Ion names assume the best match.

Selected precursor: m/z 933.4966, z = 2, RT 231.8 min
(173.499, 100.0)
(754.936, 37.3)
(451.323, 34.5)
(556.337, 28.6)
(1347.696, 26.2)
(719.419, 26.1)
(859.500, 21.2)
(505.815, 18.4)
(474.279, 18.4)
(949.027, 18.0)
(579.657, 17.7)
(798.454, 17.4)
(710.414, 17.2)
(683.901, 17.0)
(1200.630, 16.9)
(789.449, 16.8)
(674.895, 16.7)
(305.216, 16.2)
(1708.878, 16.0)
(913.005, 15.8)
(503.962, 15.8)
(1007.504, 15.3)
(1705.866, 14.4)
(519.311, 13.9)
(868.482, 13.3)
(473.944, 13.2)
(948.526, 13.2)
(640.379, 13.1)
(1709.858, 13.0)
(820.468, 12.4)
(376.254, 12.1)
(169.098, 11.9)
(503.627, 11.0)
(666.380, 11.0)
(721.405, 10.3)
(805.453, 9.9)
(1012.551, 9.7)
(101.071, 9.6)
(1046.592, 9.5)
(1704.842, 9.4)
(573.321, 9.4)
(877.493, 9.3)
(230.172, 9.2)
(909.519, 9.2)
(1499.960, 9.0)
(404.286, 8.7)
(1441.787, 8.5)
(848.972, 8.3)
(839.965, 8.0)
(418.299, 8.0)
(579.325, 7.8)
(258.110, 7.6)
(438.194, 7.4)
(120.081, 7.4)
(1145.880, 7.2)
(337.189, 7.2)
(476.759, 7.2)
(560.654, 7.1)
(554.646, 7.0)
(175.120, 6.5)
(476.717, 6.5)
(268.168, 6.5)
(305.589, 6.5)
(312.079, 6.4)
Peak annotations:
175.120 y1 +R
859.500 y8
1200.630 y11 +PQ(deam)D
1347.696 y12 +F
404.286 b1 +(tmtpro)-V
519.311 b2 +D
666.380 b3 +F
1007.504 b6 +PQ(deam)D
101.071 immonium Q
120.081 immonium F
305.216 intact tag
Suggested sequence: (tmtpro)-VDFPQ(deam)DQLATLTGR (0.55)
Neutral mass: 1864.979 Da

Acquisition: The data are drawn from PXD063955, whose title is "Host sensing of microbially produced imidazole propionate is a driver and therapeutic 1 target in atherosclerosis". The sample material stems from Mus musculus. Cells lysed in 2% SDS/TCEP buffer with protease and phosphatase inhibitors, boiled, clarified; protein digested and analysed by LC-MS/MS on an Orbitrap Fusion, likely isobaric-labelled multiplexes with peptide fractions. Enzyme used for proteolysis: trypsin. Spectra from Orbitrap Fusion, fragmentation method HCD.